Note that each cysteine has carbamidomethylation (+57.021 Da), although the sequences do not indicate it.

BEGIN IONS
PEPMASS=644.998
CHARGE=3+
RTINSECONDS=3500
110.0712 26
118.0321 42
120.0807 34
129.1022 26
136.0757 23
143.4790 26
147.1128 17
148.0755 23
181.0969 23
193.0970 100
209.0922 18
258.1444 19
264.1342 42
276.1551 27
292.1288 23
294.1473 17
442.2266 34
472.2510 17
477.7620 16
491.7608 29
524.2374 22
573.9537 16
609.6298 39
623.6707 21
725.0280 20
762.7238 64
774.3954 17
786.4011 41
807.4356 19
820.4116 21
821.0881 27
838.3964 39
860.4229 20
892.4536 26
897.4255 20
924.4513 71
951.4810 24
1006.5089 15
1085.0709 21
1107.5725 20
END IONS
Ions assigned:
- y1, 147.1128
- y2, 294.1473
- y4, 524.2374
- y7, 838.3964
- y8, 951.4810
- y10, 1107.5725
- b8++, 442.2266
- b9++, 491.7608
- y1-H2O, 129.1022
- y7-CH4SO, 774.3954
- y15-NH3++, 860.4229
- p-CH4SO+++, 623.6707
- imm H, 110.0712
- imm F, 120.0807
Top hit: IT[-18.0106]PFTFHGVISNITEM[+15.9949]K
Probability: 35%
Neutral mass: 1931.972 Da

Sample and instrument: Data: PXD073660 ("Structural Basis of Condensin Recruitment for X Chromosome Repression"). The sample was sourced from Caenorhabditis elegans. The proteins underwent trypsin digestion. The data come from Orbitrap Ascend.